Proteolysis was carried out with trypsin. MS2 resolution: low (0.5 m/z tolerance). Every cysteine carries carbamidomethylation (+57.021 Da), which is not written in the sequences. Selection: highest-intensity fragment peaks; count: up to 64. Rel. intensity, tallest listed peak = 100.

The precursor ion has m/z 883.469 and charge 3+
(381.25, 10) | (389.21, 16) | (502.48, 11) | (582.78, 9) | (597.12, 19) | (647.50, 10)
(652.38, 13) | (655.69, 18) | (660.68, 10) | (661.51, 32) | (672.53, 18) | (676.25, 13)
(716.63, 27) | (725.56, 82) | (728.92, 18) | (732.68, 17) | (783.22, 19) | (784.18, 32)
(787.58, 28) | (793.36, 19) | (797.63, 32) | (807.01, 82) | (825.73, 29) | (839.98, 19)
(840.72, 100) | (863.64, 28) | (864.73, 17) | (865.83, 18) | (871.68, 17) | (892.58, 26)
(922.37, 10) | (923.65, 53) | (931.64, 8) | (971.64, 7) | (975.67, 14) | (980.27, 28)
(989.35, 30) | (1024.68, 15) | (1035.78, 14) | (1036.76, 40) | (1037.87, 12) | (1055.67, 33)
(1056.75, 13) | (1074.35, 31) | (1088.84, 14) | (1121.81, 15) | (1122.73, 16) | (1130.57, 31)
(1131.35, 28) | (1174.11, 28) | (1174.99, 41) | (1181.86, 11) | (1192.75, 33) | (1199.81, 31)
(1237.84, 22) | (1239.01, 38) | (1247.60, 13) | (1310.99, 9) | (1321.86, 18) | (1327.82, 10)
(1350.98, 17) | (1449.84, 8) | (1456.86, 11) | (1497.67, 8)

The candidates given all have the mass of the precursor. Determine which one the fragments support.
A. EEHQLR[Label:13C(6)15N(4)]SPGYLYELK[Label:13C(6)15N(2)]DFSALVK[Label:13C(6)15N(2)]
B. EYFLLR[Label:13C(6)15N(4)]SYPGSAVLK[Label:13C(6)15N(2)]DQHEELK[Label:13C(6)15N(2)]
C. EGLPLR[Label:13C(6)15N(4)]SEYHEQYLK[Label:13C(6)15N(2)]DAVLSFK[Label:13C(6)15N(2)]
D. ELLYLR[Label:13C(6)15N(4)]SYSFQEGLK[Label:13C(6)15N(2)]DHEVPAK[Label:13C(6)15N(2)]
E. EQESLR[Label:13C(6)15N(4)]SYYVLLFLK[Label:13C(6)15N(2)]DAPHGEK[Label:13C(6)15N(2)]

C, peptide EGLPLR[Label:13C(6)15N(4)]SEYHEQYLK[Label:13C(6)15N(2)]DAVLSFK[Label:13C(6)15N(2)]. Counting the matched b and y ions gives 10 for A, 4 for B, 30 for C, 3 for D and 6 for E.

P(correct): 99%
What each peak is:
  389.21 y3
  502.48 y4
  597.12 b10^2
  661.51 b11^2
  672.53 y6
  716.63 b12-H2O^2 or b18^3
  725.56 b12^2
  728.92 y12^2
  784.18 y19^3
  787.58 y7
  797.63 y13^2
  807.01 b13^2
  840.72 y21^3
  863.64 b14^2
  892.58 b8
  923.65 y8
  931.64 b15^2
  980.27 b16-H2O^2
  989.35 b16^2
  1024.68 b17^2
  1036.76 y9
  1037.87 y9 13C
  1055.67 b9
  1056.75 b9 13C
  1074.35 b18^2
  1121.81 b19-H2O^2
  1130.57 b19^2
  1174.11 b20^2
  1174.99 y19^2
  1181.86 y10-H2O
  1192.75 b10
  1199.81 y10
  1247.60 b21^2
  1321.86 b11
  1327.82 y11
  1449.84 b12
  1456.86 y12